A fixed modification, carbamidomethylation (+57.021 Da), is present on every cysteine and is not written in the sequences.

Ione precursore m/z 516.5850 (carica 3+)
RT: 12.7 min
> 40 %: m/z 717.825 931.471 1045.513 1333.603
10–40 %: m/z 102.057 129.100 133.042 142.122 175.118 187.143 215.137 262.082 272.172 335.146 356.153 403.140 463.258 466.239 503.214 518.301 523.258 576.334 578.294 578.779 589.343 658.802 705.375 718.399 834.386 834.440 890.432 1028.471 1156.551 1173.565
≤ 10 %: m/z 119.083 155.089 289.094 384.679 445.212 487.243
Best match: ITCQNPEEIKCR 0.99
Formula: C62H106N20O22S2
Calculated monoisotopic mass: 1546.7232 Da
Error: +6.4 ppm
Intensity explained: 66%
Bond coverage: 9 of 11
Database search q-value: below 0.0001
Precursor neutral mass: 1546.733 Da
Order not fixed by the main ion series: P6-E7, I9-K10
Matched peaks: {"imm(C(cam))": 133.042, "y1": 175.118, "a2": 187.143, "b2": 215.137, "CQ internal": 289.094, "y2": 335.146, "CQN internal": 403.140, "y7++": 466.239, "y8++": 523.258, "y4": 576.334, "y9-H2O++": 578.294, "y9-NH3++": 578.779, "y10-NH3++": 658.802, "y5": 705.375, "y11++": 717.825, "y7": 931.471, "y8-NH3": 1028.471, "y8": 1045.513, "y9-NH3": 1156.551, "y9": 1173.565, "y10": 1333.603}

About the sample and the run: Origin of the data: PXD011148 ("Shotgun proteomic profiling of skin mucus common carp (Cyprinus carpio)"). The sample is from Cyprinus carpio. The sample: material: skin mucus; treatment: non-exposed control; group: non-exposed control. Protease for the digest: trypsin. The mass spectrometer used for acquisition was TripleTOF 5600.